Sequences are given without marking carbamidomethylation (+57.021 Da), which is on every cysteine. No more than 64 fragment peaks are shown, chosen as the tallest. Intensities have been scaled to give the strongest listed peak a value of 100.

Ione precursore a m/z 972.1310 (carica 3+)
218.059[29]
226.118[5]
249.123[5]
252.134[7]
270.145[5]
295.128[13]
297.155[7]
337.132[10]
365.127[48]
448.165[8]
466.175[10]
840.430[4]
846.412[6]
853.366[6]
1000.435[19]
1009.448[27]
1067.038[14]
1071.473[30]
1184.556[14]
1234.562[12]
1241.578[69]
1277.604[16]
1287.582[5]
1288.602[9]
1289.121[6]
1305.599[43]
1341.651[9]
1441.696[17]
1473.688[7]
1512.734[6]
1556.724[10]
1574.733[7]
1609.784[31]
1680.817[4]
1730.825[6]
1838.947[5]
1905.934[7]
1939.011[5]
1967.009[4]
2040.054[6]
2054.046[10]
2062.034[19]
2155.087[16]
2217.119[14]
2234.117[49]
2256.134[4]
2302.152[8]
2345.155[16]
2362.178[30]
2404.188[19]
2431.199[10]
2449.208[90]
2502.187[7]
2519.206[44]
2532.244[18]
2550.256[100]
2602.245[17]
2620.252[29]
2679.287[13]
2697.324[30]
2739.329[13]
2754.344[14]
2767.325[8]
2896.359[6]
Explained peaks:
295.128	y2
1000.435	y8
1071.473	y9
1184.556	y10
1241.578	y11
1441.696	y13
1512.734	y14
1609.784	y15
1680.817	y16
1905.934	y18
1067.038	y20^2
2234.117	y21
2362.178	y22
2449.208	y23
2550.256	y24
2697.324	y25
2754.344	y26
218.059	b2
365.127	b3
466.175	b4
1009.448	b9
1234.562	b11
1305.599	b12
1473.688	b14
1574.733	b15
1730.825	b17
2404.188	b23
2519.206	b24
2620.252	b25
2767.325	b26
2345.155	y22-NH3
2431.199	y23-H2O
2532.244	y24-H2O
448.165	b4-H2O
1287.582	b12-H2O
1556.724	b15-H2O
2502.187	b24-NH3
2602.245	b25-H2O
337.132	a3
1277.604	a12
2739.329	a26
226.118	int PQ
249.123	int FT
252.134	int PAT-H2O
270.145	int PAT
297.155	int PQA
Suggested sequence: CGFTSQTARPQAPATVGLAFRADDTFE
Match probability: 99%
Mods: only the fixed ones | Bonds covered: 21 of 26 | Source protein: Elongin-B (ELOB, Q15370) | Taxon: Homo sapiens | Order not shown by the fragments: A8-R9, P10-Q11, F20-D23

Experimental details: The sample originates from Homo sapiens. Protease: Glu-C. Instrument used: Q Exactive. Note that fragments of known charge are reported as if singly charged.